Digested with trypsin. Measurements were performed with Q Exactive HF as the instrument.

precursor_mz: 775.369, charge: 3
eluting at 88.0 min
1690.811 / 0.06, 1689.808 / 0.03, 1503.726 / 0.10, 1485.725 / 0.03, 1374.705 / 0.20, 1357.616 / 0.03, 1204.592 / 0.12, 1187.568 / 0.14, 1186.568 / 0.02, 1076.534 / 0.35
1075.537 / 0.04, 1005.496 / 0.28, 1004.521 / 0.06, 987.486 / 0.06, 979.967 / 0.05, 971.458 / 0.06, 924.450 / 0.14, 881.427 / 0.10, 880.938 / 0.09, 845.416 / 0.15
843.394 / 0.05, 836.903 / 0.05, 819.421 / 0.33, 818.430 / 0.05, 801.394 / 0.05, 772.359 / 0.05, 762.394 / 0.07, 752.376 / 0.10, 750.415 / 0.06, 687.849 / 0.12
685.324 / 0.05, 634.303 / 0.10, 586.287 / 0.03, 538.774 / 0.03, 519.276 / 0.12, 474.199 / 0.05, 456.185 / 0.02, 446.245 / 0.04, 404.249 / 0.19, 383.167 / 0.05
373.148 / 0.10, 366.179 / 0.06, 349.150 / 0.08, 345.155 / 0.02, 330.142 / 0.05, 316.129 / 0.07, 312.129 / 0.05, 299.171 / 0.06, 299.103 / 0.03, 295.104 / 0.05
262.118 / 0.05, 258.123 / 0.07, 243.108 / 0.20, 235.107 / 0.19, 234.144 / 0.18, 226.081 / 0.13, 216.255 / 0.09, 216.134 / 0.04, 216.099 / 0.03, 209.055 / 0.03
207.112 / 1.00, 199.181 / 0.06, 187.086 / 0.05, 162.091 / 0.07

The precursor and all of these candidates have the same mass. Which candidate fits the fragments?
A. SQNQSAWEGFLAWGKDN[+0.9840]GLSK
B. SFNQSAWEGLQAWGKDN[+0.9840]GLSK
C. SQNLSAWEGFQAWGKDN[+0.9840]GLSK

SFNQSAWEGLQAWGKDN[+0.9840]GLSK, choice B. b and y ion matches: 12 for A, 21 for B and 13 for C.

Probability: 99%
What each peak is: 207.112 = a2, 216.099 = internal QS, 216.134 = y2-H2O, 234.144 = y2, 235.107 = b2, 243.108 = internal NQ, 258.123 = internal AW, 262.118 = internal FN, 299.171 = internal GLQ, 312.129 = internal NQS-H2O, 316.129 = internal WE, 330.142 = internal NQS, 345.155 = internal SAW, 349.150 = b3, 373.148 = internal WEG, 404.249 = y4, 474.199 = internal SAWE, 519.276 = y5, 538.774 = y10++, 634.303 = y6, 687.849 = y13++, 752.376 = y14++, 762.394 = y7, 819.421 = y8, 836.903 = b15-H2O++, 845.416 = y15++, 880.938 = y16++, 924.450 = y17++, 979.967 = y18-NH3++, 987.486 = y9-H2O, 1005.496 = y9, 1076.534 = y10, 1186.568 = y11-H2O, 1187.568 = y11-NH3, 1204.592 = y11, 1374.705 = y13, 1485.725 = y14-H2O, 1503.726 = y14, 1689.808 = y15, 1690.811 = b15